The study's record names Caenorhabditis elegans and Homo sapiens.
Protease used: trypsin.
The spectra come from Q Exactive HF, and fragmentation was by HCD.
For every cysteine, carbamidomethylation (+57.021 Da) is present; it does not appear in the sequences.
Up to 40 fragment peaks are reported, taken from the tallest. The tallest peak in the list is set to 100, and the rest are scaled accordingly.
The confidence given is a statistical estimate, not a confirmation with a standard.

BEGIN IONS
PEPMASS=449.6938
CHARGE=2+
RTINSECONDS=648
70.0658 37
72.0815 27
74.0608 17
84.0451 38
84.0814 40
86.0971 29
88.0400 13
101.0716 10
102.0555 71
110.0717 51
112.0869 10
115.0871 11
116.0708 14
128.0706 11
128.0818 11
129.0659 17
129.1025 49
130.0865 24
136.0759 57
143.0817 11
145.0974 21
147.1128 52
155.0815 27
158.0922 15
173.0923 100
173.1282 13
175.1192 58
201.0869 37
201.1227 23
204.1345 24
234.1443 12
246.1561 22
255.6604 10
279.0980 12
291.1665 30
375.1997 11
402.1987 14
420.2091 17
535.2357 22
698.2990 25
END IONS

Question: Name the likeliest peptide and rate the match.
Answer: AEYDESGK (high, 99%)

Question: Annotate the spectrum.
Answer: 173.0923 is a2, 102.0555 is immonium E, 136.0759 is immonium Y, 147.1128 is y1, 129.1025 is y1-H2O, 84.0814 is immonium K-NH3, 84.0451 is immonium E-H2O, 201.0869 is b2, 291.1665 is y3, 698.2990 is y6, 130.0865 is y1-NH3, 204.1345 is y2, 535.2357 is y5, 420.2091 is y4, 402.1987 is y4-H2O, 88.0400 is immonium D

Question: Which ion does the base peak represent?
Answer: For m/z 173.0923, the assignment is a2: the first 2 residues (AE), charge 1+, minus CO.

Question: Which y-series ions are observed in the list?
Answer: y1, y2, y3, y4, y5 and y6.

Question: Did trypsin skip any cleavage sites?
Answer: No site was missed.